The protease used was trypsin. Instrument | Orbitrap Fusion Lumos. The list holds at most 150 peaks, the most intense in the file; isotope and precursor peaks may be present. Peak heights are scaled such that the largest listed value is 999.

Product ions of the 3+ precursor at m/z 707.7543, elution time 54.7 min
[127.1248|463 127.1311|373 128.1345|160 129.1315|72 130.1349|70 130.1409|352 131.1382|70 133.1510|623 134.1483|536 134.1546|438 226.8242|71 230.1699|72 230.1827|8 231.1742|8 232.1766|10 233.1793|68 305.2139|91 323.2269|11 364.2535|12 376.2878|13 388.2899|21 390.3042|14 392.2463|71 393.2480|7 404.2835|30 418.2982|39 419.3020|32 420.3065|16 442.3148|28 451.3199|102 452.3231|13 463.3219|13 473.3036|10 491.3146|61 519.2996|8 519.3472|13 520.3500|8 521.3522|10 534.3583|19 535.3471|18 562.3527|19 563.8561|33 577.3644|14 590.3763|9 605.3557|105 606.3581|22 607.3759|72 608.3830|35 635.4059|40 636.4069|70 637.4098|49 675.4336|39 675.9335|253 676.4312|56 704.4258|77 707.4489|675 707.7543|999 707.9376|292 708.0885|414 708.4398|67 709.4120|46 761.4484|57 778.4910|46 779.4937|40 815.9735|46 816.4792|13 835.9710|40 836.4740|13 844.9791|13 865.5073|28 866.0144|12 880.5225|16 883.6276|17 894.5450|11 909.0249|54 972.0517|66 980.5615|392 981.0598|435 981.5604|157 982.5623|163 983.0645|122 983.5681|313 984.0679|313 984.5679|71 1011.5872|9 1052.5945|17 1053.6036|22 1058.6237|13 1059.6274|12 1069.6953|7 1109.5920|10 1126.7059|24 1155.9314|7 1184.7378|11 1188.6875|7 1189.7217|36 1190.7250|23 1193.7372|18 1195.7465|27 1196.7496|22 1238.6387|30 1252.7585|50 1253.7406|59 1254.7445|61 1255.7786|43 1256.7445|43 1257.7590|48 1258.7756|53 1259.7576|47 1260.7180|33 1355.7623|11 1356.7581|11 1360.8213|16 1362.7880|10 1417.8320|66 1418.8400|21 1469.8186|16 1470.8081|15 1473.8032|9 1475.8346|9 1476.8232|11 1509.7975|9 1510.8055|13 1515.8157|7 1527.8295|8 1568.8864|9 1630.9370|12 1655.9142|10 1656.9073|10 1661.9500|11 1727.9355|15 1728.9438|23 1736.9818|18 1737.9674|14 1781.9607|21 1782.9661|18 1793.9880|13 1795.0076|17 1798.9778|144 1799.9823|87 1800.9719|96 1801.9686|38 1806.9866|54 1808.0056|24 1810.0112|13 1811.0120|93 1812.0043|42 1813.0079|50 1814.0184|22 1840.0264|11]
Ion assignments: reporter ion at 127.1248 | reporter ion at 127.1311 | reporter ion at 128.1345 | reporter ion at 129.1315 | reporter ion at 130.1349 | reporter ion at 130.1409 | reporter ion at 131.1382 | reporter ion at 133.1510 | reporter ion at 134.1483 | reporter ion at 134.1546 | intact tag at 305.2139 | a1 at 364.2535 | b1 at 392.2463 | b1 M+1 at 393.2480 | y2^2 at 442.3148 | y1 at 451.3199 | y1 M+1 at 452.3231 | a2 at 463.3219 | b2-H2O at 473.3036 | b2 at 491.3146 | y4^2 at 535.3471 | y5^2 at 563.8561 | a3 at 577.3644 | b3 at 605.3557 | b3 M+1 at 606.3581 | y6^2 at 607.3759 | a4 at 676.4312 | b4 at 704.4258 | precursor^3 at 707.7543 | precursor^3 M+1 at 708.0885 | y8^2 at 709.4120 | b5 at 761.4484 | y10^2 at 815.9735 | y10^2 M+1 at 816.4792 | b11^2 at 835.9710 | b11^2 M+1 at 836.4740 | y11^2 at 865.5073 | y11^2 M+1 at 866.0144 | y2 at 883.6276 | y4 at 1069.6953 | b9 at 1109.5920 | y5 at 1126.7059 | b10 at 1238.6387 | y8 at 1417.8320 | y8 M+1 at 1418.8400 | y10 at 1630.9370
Sequence: [TMTpro]-SVNVGFSGGEK[TMTpro]K[TMTpro] [0.99]
Molecular formula: C76[13C]21H160N18[15N]6O27
Cleavages seen: 11 of 11
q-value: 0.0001
Measured neutral mass: 2120.241 Da